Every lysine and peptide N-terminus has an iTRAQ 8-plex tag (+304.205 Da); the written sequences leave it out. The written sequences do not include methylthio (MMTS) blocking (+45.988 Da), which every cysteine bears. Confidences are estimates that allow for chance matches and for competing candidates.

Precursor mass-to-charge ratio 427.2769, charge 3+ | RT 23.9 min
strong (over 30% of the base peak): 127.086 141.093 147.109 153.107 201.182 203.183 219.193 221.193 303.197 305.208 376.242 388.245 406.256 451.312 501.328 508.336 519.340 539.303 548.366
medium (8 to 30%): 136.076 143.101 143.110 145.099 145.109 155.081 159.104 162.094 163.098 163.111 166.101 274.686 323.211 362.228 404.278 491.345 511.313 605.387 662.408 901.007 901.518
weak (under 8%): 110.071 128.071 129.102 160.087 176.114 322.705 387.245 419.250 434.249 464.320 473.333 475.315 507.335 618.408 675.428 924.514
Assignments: y(1) 451.312, y(2) 508.336, y(3) 605.387, y(3)^2+ 303.197, y(4) 662.408, b(1) 406.256, b(2) 519.340, b(3) 618.408, b(4) 675.428, b(2)-H2O 501.328, a(2) 491.345, intact tag 305.208
Shortlist:
1. TIVGPGK (confident, 99%)
PTMs: only the fixed ones | Elemental formula: C44[13C]14H102N14[15N]2O15 | Precursor mass error: -2.5 ppm | Matched intensity: 34% | Protein: Fructose-bisphosphate aldolase (aldo-1, A0A0V1EJJ9) | Location: 37-43 | Measured neutral mass: 1278.809 Da | Order not shown by the fragments: none

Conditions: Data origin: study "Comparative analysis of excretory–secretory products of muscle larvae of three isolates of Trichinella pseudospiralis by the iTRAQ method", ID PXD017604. Species of origin: Trichinella pseudospiralis. The sample: material: excretory-secretory products of muscle larvae; time: muscle larva stage; isolates mixed: USA, Australia, Russia (2 channels each). Digestion was done with trypsin. The instrument was Q Exactive.